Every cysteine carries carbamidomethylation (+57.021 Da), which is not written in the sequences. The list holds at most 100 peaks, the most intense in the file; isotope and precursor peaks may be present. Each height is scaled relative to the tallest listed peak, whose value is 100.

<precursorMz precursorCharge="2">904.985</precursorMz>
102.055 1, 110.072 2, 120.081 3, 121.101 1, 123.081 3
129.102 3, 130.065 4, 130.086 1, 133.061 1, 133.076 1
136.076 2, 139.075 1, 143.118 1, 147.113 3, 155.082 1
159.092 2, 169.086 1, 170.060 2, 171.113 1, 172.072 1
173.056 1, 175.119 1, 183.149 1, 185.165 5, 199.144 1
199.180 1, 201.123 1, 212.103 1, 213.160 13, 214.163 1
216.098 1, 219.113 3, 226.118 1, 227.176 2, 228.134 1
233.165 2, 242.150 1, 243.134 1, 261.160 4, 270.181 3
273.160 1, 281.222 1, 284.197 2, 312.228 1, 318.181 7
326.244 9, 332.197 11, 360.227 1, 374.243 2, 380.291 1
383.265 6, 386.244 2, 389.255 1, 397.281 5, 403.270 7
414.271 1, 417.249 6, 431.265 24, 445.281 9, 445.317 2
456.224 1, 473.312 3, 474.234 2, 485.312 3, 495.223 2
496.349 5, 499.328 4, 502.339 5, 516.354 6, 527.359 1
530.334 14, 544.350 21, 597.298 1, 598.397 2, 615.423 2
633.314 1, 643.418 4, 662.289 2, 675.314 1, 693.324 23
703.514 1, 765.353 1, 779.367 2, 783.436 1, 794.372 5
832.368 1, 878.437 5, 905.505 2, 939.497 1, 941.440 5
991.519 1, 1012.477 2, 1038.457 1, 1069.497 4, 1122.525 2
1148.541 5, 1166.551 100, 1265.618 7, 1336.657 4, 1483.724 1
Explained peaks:
mz,ion
147.113,y1 +K
495.223,y4 +CST
693.324,y6 +PT
794.372,y7 +T
941.440,y8 +F
1012.477,y9 +A
1069.497,y10 +G
1166.551,y11 +P
1265.618,y12 +V
633.314,y12^2
1336.657,y13 +A
1483.724,y14 +F
213.160,b2 +VI
326.244,b3 +L
473.312,b4 +F
544.350,b5 +A
643.418,b6 +V
129.102,y1-18
130.086,y1-17
675.314,y6-18
1148.541,y11-18
185.165,a2
445.317,a4
516.354,a5
615.423,a6
143.118,AV-28 internal
155.082,PG internal
171.113,AV internal
199.180,IL-28 internal
219.113,FA internal
226.118,PGA internal
227.176,IL internal
233.165,LF-28 internal
261.160,LF internal
318.181,FAV internal
332.197,LFA internal
374.243,ILF internal
431.265,LFAV internal
445.281,ILFA internal
474.234,PGAFT internal
120.081,immonium F
214.163,b2 isotope
Likeliest peptide: VILFAVPGAFTPTCSTK (prob. 99%)
Mods: only the fixed ones; Elemental formula: C84H133N19O23S

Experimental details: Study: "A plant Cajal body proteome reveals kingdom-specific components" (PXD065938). The analysed material came from Nicotiana benthamiana. Conditions of this sample: material: leaf; extract: streptavidin-enriched biotinylated proteins; treatment: biotin labelling; method: Q Exactive HF, top7; pooled peak list. The proteins had been digested by trypsin. The software merged each recognised isotope cluster into one peak at charge 1.